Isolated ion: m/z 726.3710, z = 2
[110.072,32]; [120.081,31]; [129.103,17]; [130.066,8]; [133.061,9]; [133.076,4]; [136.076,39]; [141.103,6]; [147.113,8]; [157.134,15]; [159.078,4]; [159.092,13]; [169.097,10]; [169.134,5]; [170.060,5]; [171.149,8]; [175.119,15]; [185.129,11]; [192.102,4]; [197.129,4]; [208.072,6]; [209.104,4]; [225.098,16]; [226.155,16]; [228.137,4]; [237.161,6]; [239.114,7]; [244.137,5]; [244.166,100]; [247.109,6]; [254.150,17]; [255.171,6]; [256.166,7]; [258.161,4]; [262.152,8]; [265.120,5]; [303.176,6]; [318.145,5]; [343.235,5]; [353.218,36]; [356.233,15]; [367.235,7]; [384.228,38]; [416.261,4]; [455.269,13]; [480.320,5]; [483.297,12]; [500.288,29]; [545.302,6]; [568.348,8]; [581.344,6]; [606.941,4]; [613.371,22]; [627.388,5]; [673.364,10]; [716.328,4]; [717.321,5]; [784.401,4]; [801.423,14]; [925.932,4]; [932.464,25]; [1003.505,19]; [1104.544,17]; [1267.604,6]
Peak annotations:
  175.12 y1
  303.18 y2
  416.26 y3
  545.30 y4
  673.36 y5
  801.42 y6
  932.46 y7
  1003.51 y8
  1104.54 y9
  1267.60 y10
  185.13 b2
  784.40 y6-NH3
  157.13 a2
  136.08 Y immonium
Top candidate: ALYTAMQQELQR (very high, 99%)
Formula: C62H102N18O20S
Precursor error: +2.5 ppm
Intensity explained: 24%
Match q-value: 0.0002
Observed mass: 1450.727 Da
Stretches of unproven order: A1-L2

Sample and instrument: Proteolytic enzyme: trypsin. Instrument = Q Exactive; fragmentation = HCD.